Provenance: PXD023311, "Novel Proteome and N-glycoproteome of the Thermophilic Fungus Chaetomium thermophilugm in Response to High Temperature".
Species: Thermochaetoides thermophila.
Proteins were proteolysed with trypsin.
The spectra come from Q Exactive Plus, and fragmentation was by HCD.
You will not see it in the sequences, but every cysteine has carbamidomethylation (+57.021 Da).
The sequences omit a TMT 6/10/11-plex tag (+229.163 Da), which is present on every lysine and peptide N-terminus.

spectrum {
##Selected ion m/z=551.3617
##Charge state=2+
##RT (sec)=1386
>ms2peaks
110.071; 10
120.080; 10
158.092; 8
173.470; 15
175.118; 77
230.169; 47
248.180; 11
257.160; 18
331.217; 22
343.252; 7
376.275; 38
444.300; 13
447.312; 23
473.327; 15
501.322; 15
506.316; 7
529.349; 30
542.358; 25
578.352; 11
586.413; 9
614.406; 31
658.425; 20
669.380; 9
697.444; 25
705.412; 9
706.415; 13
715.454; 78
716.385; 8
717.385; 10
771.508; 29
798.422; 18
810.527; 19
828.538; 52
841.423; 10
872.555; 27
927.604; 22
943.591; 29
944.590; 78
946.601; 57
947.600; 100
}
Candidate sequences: {"TLGLTIVR": 0.99}
Precursor mass error: -2.9 ppm | Source protein: Sm protein B (CTHT_0072980, G0SHQ3) | Protein's organism: Chaetomium thermophilum | Observed mass: 1100.709 Da | Order taken from the database: none
Interpreted peaks: [(158.092, "y1-NH3"), (175.118, "y1"), (230.169, "whole tag"), (257.160, "y2-NH3"), (331.217, "b1"), (444.300, "b2"), (473.327, "a3"), (501.322, "b3"), (542.358, "precursor-H2O 2+"), (586.413, "a4"), (614.406, "b4"), (658.425, "y6"), (697.444, "b5-H2O"), (715.454, "b5"), (771.508, "y7"), (810.527, "b6-H2O"), (828.538, "b6"), (927.604, "b7")]